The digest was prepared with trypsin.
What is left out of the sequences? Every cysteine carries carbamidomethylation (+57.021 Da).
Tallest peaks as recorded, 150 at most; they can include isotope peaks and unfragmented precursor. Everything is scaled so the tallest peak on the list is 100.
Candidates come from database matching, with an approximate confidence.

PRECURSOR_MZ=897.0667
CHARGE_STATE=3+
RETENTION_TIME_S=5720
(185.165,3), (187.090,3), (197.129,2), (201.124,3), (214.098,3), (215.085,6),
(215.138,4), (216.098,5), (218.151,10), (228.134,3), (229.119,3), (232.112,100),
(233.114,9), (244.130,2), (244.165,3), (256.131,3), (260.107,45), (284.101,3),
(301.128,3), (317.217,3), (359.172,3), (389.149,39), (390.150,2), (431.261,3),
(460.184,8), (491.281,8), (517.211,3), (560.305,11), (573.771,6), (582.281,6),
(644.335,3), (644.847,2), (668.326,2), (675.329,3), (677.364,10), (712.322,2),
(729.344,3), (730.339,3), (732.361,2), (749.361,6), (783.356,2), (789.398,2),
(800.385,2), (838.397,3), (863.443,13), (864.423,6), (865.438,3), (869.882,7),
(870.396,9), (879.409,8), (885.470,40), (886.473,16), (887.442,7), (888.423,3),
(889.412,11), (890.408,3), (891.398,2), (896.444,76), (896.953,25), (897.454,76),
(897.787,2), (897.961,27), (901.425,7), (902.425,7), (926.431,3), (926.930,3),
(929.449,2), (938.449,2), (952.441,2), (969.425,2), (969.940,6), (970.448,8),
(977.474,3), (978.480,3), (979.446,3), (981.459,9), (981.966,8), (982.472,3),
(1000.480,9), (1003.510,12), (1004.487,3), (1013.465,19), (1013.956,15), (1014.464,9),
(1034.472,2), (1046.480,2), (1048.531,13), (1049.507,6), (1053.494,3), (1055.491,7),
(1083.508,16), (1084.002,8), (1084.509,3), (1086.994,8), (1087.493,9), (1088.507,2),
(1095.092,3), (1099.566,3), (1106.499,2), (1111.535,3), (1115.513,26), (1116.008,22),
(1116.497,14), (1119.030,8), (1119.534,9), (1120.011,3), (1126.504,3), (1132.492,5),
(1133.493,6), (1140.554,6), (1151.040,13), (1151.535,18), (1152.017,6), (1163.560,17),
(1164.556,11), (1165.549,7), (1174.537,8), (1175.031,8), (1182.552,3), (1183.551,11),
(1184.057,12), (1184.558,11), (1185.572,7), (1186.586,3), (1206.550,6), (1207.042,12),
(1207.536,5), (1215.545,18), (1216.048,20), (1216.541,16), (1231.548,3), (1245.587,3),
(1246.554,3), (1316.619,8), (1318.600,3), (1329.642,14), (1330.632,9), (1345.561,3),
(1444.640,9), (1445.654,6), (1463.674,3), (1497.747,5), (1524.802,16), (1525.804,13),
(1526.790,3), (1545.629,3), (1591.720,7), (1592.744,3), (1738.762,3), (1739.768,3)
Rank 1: CVEAGFSSIM(+15.99)FDGSHYPIDENVAK - 99%
Modifications: oxidation on M10
Intensity explained: 50%
Bonds covered: 18 of 23
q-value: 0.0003
Observed mass: 2688.178 Da
What each peak is: 201.124 y2-17, 218.151 y2, 229.119 int VE, 232.112 a2, 233.114 a2+i, 260.107 b2, 301.128 int HY, 317.217 y3, 389.149 b3, 390.150 b3+i, 431.261 y4, 460.184 b4, 517.211 b5, 560.305 y5, 668.326 int PIDENV, 675.329 y6, 869.882 y15^2, 885.470 y8, 886.473 y8+i, 891.398 precursor-17^3, 926.431 y16^2, 926.930 y16^2+i, 969.940 y17^2, 970.448 y17^2+i, 981.459 y18-64^2, 981.966 y18-64^2+i, 982.472 y18-64^2+2i, 1013.465 y18^2, 1048.531 y9, 1083.508 y20-64^2, 1084.002 y20-64^2+i, 1084.509 y20-64^2+2i, 1086.994 y19^2, 1087.493 y19^2+i, 1106.499 y20-18^2, 1115.513 y20^2, 1116.008 y20^2+i, 1119.030 y21-64^2, 1119.534 y21-64^2+i, 1151.040 y21^2, 1151.535 y21^2+i, 1183.551 y22-64^2, 1184.057 y22-64^2+i, 1184.558 y22-64^2+2i, 1206.550 y22-18^2, 1207.042 y22-17^2, 1207.536 y22-17^2+i, 1215.545 y22^2, 1216.048 y22^2+i, 1216.541 y22^2+2i, 1329.642 y12, 1444.640 y13, 1445.654 y13+i, 1591.720 y14, 1738.762 y15, 1739.768 y15+i